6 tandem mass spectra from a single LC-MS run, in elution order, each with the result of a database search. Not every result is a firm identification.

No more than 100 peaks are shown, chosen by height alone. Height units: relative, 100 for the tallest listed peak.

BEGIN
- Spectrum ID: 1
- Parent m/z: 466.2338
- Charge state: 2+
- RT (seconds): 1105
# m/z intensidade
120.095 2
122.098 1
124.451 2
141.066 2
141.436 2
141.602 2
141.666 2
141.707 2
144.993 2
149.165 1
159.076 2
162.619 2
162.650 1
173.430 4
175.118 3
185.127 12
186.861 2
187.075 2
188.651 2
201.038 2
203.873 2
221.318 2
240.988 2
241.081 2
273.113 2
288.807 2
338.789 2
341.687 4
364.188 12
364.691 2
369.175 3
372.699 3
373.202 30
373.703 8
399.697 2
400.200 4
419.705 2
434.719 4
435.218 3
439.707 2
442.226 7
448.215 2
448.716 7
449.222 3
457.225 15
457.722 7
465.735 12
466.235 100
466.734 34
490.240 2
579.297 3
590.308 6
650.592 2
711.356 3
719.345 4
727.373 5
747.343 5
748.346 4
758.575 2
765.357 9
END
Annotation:
y1	185.127
y3	442.226
y5²⁺	373.202
b2	187.075
b4	490.240
b6	747.343
a2	159.076
a6	719.345
p-H2O²⁺	457.225
p²⁺	466.235
y5²⁺ isotope	373.703
p²⁺ isotope	466.734
b6 isotope	748.346
Candidates:
#1 GEHR(+10.01)QER(+10.01) (prob. 80%)
#2 other (prob. 20%)

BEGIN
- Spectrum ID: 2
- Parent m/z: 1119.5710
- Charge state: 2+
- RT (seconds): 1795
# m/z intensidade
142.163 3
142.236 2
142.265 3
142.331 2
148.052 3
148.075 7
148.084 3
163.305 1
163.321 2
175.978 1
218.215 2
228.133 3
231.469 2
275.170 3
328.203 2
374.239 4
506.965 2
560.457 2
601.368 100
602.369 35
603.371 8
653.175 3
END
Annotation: no assignments
Candidates: no reliable match

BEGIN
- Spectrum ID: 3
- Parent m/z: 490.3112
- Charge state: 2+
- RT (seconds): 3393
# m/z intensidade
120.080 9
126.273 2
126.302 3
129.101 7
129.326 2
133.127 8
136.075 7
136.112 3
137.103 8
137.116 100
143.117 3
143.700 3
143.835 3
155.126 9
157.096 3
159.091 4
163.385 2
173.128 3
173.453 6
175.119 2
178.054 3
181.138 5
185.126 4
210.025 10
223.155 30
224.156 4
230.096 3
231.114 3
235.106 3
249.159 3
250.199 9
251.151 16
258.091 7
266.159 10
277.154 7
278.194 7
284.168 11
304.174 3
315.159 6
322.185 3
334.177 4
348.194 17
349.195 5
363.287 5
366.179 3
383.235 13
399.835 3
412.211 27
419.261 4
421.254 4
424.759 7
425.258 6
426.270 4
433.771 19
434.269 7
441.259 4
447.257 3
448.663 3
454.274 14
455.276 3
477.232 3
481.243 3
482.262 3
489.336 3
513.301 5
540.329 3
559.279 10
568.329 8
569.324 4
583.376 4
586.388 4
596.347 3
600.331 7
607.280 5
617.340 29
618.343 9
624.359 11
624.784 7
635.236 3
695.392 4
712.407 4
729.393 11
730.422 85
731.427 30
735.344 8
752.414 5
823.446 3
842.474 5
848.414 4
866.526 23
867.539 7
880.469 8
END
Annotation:
y1	155.126
y2	284.168
y3	383.235
y4	454.274
y5	617.340
y6	730.422
y7	866.526
y7²⁺	433.771
b2	250.199
b3	363.287
y1-H2O	137.116
y2-H2O	266.159
y6-H2O	712.407
y7-H2O²⁺	424.759
int. YAV	334.177
int. LYAV	447.257
Y immonium	136.075
y7-H2O²⁺ isotope	425.258
y7²⁺ isotope	434.269
y4 isotope	455.276
y5 isotope	618.343
y6 isotope	731.427
Candidates:
#1 IK(+8.01)LYAVEK(+8.01) (prob. 99%)
Explained intensity: 50%; Source protein: Protein arginine N-methyltransferase 5 (PRMT5, O14744); Residues: 386-393; Taxon: Homo sapiens

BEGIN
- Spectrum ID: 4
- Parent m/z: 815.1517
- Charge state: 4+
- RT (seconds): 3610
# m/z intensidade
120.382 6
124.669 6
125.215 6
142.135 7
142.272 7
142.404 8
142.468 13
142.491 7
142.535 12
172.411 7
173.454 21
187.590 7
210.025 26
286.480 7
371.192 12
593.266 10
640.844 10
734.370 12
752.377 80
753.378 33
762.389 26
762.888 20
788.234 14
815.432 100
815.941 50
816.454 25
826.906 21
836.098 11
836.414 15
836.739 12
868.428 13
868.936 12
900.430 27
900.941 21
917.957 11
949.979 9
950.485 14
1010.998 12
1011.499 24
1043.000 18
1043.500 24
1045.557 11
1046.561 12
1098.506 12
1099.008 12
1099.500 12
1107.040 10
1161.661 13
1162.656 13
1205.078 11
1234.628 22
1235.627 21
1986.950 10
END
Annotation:
y12²⁺	640.844
y15²⁺	762.389
y16²⁺	826.906
y17²⁺	900.430
y18²⁺	949.979
y20²⁺	1043.000
y21²⁺	1107.040
y23²⁺	1205.078
b6	752.377
b9	1045.557
y17-CH4SO²⁺	868.428
y20-CH4SO²⁺	1010.998
y21-NH3²⁺	1098.506
b6-H2O	734.370
b6 isotope	753.378
y15²⁺ isotope	762.888
y17-CH4SO²⁺ isotope	868.936
y18²⁺ isotope	950.485
y20-CH4SO²⁺ isotope	1011.499
y20²⁺ isotope	1043.500
b9 isotope	1046.561
y21-NH3²⁺ isotope	1099.008
y21-NH3²⁺ 2nd isotope	1099.500
Candidates:
#1 R(+6.02)PQYSNPPVQGEVM(+15.99)EGADNQGAGEQGR(+6.02)PVR(+6.02) (prob. 90%)
Explained intensity: 47%; Source protein: Y-box-binding protein 1 (YBX1, P67809); Residues: 205-234; Taxon: Homo sapiens

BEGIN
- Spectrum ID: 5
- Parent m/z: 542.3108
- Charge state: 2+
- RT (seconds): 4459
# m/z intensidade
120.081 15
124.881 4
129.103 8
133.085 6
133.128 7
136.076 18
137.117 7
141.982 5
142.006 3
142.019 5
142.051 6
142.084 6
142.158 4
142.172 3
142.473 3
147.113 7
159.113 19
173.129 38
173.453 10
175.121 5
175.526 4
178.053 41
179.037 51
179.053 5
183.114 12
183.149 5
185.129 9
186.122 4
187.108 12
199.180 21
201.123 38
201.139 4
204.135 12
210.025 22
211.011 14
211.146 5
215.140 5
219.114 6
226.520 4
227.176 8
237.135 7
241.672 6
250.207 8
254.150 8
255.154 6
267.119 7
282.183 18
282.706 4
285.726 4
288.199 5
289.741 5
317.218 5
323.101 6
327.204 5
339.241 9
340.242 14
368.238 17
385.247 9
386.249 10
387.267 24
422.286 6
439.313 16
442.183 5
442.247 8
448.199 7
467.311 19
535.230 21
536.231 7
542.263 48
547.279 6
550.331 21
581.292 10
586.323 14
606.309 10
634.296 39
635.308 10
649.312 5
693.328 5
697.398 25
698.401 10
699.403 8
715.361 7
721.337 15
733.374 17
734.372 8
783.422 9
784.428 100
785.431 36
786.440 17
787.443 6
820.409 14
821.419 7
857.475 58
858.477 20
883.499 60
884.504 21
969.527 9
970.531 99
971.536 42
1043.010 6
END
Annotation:
y2	250.207
y3	387.267
y4	550.331
y5	697.398
y6	784.428
y7	883.499
y7²⁺	442.247
y8	970.531
b2	201.123
y1-H2O	133.128
b2-H2O	183.114
b3-H2O	282.183
a2	173.129
int. FYH	448.199
int. SFYH	535.230
F immonium	120.081
Y immonium	136.076
int. SFYH isotope	536.231
y5 isotope	698.401
y5 2nd isotope	699.403
y6 isotope	785.431
y6 2nd isotope	786.440
y6 3rd isotope	787.443
y7 isotope	884.504
y8 isotope	971.536
Candidates:
#1 ISVSFYHVK(+4.03) (prob. 99%)
Explained intensity: 45%; Source protein: Eukaryotic translation initiation factor 3 subunit B (EIF3B, P55884); Residues: 587-595; Taxon: Homo sapiens

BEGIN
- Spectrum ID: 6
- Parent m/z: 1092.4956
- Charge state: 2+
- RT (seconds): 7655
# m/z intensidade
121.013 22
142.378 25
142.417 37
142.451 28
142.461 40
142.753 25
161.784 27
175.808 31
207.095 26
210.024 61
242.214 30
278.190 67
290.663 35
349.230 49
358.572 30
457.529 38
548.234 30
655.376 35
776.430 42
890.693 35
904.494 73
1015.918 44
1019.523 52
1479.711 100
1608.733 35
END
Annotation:
y2	278.190
y3	349.230
y8	776.430
y9	904.494
y10	1019.523
y14	1479.711
y15	1608.733
Candidates:
#1 MDTDLETMDLDQGGEALAPR(+6.02) (prob. 90%)
Explained intensity: 41%; Source protein: U5 small nuclear ribonucleoprotein 200 kDa helicase (SNRNP200, O75643); Residues: 387-406; Taxon: Homo sapiens

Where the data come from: Material from Homo sapiens was analysed. Triplex SILAC HEK293T, PP7-tagged RNA baits captured with PCP-3xFLAG on M2 FLAG beads; on-bead DTT reduction and trypsin digestion; 50 cm PepMap C18 nano-LC, 180 min gradient; Orbitrap Fusion. Digestion enzyme: trypsin. Data were collected with HCD fragmentation on Orbitrap Fusion.